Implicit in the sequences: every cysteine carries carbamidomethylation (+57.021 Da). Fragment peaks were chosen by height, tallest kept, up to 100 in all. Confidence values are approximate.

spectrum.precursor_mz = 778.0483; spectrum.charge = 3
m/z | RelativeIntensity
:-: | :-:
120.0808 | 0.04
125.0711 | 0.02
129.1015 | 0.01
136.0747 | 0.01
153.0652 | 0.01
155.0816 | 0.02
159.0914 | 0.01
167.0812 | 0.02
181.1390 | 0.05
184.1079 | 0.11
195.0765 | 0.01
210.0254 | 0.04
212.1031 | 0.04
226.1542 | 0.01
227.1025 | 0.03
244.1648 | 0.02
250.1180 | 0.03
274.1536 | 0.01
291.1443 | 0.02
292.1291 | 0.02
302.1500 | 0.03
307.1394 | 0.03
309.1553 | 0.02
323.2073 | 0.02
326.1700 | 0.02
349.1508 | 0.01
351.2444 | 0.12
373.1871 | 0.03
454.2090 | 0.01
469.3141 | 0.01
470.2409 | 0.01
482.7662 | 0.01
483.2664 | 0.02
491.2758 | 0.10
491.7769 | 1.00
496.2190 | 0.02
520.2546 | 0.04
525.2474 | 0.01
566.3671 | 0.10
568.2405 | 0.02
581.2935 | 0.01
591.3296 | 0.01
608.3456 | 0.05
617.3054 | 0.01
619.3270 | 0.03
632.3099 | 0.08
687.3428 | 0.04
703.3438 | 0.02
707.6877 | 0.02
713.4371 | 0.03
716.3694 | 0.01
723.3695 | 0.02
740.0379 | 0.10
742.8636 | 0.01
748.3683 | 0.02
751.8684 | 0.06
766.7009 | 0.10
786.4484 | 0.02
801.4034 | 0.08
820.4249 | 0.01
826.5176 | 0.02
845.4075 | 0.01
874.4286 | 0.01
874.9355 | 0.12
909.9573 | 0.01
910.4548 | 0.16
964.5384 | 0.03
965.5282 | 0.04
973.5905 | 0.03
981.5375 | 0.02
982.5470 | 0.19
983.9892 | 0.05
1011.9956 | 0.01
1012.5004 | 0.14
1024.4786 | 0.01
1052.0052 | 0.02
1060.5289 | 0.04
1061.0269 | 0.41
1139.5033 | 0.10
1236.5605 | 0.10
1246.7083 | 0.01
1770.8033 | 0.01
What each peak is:
m/z 181.1390: y1 +R(+6)
m/z 351.2444: y3 +AV
m/z 608.3456: y6 +AAD
m/z 723.3695: y7 +D
m/z 982.5470: y9 +PR(+6)
m/z 491.7769: y9²⁺
m/z 687.3428: y12²⁺ +FED
m/z 751.8684: y13²⁺ +E
m/z 801.4034: y14²⁺ +V
m/z 874.9355: y15²⁺ +F
m/z 910.4548: y16²⁺ +A
m/z 983.9892: y17²⁺ +F
m/z 1012.5004: y18²⁺ +G
m/z 1061.0269: y19²⁺ +P
m/z 707.6877: y19³⁺
m/z 740.0379: y20³⁺ +P
m/z 212.1031: b2 +NP
m/z 309.1553: b3 +P
m/z 964.5384: y9-H2O
m/z 965.5282: y9-NH3
m/z 483.2664: y9-NH3²⁺
m/z 742.8636: y13-H2O²⁺
m/z 195.0765: b2-NH3
m/z 291.1443: b3-H2O
m/z 292.1291: b3-NH3
m/z 349.1508: b4-NH3
m/z 496.2190: b5-NH3
m/z 184.1079: a2
m/z 155.0816: PG internal
m/z 302.1500: PGF internal
m/z 373.1871: PGFA internal
m/z 470.2409: PPGFA internal
m/z 520.2546: PGFAF internal
m/z 617.3054: PPGFAF internal
m/z 619.3270: PGFAFV internal
m/z 632.3099: PR(+6)DAAD internal
m/z 120.0808: imm F
Top hit: NPPGFAFVEFEDPR(+6)DAADAVR(+6)
Conf.: 0.99
Alternative assignments: none found
Mass error: -3.9 ppm | Intensity explained: 73% | Bond coverage: 14 of 20 | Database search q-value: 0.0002 | Taxon: Homo sapiens | Stretches of unproven order: F10-D12, P13-R14, A16-D18, A19-V20

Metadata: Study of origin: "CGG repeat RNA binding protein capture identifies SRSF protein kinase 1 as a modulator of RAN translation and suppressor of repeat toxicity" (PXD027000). The biological source of the sample is Homo sapiens. Experimental condition: strain: HEK293T; material: cells; extract: FLAG pull-down of PP7-tagged RNA. Digestion: trypsin. Instrument: Orbitrap Fusion (fragmentation by HCD).